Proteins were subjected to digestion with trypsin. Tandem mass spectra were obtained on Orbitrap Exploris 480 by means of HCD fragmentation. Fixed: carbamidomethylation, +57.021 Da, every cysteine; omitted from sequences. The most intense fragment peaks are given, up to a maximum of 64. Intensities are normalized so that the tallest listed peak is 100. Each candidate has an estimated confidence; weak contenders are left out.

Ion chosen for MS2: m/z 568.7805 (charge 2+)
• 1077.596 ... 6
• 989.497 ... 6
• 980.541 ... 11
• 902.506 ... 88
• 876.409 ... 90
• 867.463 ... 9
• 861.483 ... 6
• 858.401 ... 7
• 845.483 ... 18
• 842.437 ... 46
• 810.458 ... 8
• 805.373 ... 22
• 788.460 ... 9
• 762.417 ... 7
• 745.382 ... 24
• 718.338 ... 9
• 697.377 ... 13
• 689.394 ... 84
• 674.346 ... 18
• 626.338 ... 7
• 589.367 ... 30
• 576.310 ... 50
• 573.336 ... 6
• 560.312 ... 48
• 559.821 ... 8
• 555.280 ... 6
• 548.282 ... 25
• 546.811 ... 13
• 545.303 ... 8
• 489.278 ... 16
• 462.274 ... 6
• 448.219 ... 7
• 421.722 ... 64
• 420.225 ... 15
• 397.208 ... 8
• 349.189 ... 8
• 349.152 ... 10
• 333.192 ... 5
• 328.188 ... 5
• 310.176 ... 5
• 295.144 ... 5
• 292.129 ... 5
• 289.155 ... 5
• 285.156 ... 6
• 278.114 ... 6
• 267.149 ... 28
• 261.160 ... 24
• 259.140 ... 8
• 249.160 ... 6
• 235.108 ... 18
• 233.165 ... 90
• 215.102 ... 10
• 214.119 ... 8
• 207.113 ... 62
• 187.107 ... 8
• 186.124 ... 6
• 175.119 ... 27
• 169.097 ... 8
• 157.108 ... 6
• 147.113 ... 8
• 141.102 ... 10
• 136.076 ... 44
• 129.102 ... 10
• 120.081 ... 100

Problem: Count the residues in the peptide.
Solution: Its length is 10 residues.

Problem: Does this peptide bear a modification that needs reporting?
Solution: Negative.

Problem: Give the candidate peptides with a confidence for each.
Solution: FIASYGTSYK (0.90)

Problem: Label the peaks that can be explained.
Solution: imm F (120.081), y8+ (876.409), a2+ (233.165), imm Y (136.076), b2+ (261.160), y7+ (805.373), y1-H2O+ (129.102), y6+ (718.338), y3+ (397.208), y1+ (147.113), y8-H2O+ (858.401), y9+ (989.497), y5+ (555.280), y2+ (310.176)
Probably mixed in: RLYDITVTR, 2+, precursor 568.83. Ions: y1+ (175.119), b4+ (548.282), y5+ (589.367), b6+ (762.417), b7+ (861.483), y7+ (867.463), y8+ (980.541)